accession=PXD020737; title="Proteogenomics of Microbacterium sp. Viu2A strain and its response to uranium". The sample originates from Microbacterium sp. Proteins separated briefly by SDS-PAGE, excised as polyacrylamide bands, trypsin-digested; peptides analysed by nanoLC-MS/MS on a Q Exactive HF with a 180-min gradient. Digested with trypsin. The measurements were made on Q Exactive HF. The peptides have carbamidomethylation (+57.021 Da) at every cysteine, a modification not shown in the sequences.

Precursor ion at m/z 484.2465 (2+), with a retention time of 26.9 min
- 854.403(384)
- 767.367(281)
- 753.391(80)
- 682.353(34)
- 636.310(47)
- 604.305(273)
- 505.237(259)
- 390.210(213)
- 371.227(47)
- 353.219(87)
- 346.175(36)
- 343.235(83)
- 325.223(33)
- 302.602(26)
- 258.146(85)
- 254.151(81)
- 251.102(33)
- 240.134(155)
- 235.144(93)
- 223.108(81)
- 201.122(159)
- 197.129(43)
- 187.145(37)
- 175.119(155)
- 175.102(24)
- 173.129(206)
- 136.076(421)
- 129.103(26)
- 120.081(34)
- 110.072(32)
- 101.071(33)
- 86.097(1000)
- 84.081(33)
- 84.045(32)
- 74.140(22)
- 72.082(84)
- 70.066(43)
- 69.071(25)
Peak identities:
m/z 175.12: y1
m/z 390.21: y3
m/z 505.24: y4
m/z 604.31: y5
m/z 767.37: y6
m/z 854.40: y7
m/z 201.12: b2
m/z 346.18: b3-H2O
m/z 173.13: a2
m/z 223.11: internal SY-CO
m/z 251.10: internal SY
m/z 72.08: imm(V)
m/z 84.05: imm(Q-NH3)
m/z 86.10: imm(L/I)
m/z 101.07: imm(Q)
m/z 136.08: imm(Y)
Possible sequences:
  ISYVDQSR - 99%
Modifications: none | Elemental formula: C41H66N12O15 | Calculated mass: 966.4771 Da | Precursor error: +1.4 ppm | Bonds covered: 6 of 7 | Residues the ladder does not order: Q6-S7